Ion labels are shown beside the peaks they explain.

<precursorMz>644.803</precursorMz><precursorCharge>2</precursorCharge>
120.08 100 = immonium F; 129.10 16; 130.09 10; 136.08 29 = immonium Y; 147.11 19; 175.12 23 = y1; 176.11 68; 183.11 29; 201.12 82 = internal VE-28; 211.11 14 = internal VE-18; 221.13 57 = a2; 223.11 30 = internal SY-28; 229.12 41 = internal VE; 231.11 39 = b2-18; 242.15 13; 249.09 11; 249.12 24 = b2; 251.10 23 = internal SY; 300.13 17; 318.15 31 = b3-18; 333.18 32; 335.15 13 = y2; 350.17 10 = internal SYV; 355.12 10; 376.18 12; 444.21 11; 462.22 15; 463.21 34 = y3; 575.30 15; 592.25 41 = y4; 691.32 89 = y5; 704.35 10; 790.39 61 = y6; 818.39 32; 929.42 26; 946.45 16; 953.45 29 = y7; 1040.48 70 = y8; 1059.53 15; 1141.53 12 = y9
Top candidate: FTSYVVEQC[+57.0215]R (secure)
Modifications: carbamidomethylation on C9; Elemental formula: C56H85N15O18S; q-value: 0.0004; Precursor neutral mass: 1287.591 Da

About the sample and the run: Organisms in this study: Spodoptera frugiperda and Trichoplusia ni. Conditions of this sample: strain: Sf21; material: cells; extract: tryptic peptides, high pH reversed-phase prefractionated; method: MaxQuant Andromeda peak list, HCD FTMS. Digestion was done with trypsin. Where isotope peaks gave a fragment's charge, it was converted to its singly charged m/z.